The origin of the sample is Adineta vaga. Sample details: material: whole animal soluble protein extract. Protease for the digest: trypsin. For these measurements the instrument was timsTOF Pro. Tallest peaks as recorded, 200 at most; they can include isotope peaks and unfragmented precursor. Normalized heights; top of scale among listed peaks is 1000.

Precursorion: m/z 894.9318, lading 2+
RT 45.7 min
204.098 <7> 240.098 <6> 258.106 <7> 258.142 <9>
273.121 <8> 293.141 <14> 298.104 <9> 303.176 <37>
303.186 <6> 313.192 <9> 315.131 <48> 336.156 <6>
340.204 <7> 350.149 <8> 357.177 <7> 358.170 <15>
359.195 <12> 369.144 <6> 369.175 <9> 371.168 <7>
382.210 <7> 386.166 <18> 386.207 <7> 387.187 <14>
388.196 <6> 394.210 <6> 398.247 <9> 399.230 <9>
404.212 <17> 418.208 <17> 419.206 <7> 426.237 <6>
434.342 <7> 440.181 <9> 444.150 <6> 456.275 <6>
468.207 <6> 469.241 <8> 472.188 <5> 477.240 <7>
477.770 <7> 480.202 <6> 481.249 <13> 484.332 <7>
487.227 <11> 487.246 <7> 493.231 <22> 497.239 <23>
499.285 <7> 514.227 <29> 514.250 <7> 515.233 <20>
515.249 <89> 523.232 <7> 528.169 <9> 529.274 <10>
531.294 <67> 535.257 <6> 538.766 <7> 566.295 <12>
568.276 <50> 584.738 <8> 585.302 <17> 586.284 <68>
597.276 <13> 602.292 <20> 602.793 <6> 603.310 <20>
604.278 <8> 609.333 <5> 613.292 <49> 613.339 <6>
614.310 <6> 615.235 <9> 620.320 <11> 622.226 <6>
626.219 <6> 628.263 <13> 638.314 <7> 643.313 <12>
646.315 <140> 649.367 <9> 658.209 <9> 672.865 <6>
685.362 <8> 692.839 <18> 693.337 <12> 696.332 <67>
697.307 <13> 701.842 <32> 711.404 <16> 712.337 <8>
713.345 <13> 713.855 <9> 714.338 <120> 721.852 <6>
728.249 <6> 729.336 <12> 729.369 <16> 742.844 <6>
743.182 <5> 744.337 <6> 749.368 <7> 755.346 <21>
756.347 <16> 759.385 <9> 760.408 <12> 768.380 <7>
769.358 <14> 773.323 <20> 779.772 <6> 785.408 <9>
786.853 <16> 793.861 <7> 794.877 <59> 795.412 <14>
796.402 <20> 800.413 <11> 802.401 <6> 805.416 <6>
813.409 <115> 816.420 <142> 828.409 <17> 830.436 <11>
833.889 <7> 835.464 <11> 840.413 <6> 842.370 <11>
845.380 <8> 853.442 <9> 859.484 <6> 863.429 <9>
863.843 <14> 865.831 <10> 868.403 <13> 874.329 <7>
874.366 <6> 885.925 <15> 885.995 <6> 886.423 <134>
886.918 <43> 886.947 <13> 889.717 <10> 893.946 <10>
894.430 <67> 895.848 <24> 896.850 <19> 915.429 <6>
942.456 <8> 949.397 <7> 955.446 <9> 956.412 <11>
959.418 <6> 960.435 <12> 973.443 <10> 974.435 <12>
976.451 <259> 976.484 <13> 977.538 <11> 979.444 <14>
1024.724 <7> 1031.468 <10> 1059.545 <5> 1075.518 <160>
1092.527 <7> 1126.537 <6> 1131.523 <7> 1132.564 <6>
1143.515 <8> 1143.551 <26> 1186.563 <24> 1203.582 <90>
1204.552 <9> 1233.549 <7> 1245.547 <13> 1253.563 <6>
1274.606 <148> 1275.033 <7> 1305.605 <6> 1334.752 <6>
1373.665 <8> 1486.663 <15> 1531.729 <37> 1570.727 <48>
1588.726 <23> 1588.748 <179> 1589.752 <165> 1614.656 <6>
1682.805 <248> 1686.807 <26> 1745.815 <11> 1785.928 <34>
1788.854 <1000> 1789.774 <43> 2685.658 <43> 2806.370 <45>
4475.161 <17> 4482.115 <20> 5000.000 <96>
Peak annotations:
ion	m/z
parent	1788.854
y8	976.451
y14	1588.748
y14 13C	1589.752
y9	1075.518
y11	1274.606
y7	816.420
y5	646.315
parent-NH3 2+	886.423
b7	714.338
b8	813.409
y10	1203.582
b5	515.249
b6	586.284
y4	531.294
b7-H2O	696.332
y14 2+	794.877
b6-H2O	568.276
GEQ internal	315.131
y14-H2O	1570.727
parent-NH3 2+ 13C	886.918
y13	1531.729
y2	303.176
y12 2+	701.842
b11	1143.551
y10-NH3	1186.563
b5-H2O	497.239
y10 2+	602.292
GEQA internal	386.166
y12-H2O 2+	692.839
y3	418.208
parent-H2O 2+	885.925
b14	1486.663
b8-H2O	795.412
b4	387.187
b7-NH3	697.307
y12-H2O 2+ 13C	693.337
a4	359.195
b9-NH3	956.412
b9	973.443
b3	258.142
y6	759.385
b4-H2O	369.175
b9-H2O	955.446
LDQ internal	357.177
EQ internal	258.106
EQ-H2O internal	240.098
y10 2+ 13C	602.793
b11-NH3	1126.537
y8-NH3	959.418
Proposed sequence: TVGEQAQVC[+57.0215]GIDLDQR
P(correct): 0.99
Alternatives: none
Chemical formula: C72H121N23O28S
Monoisotopic mass: 1787.8472 Da
Mass error: +1.0 ppm
Matched intensity: 64%
Backbone bonds with an ion: 13 of 15
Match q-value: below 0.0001
Precursor neutral mass: 1787.849 Da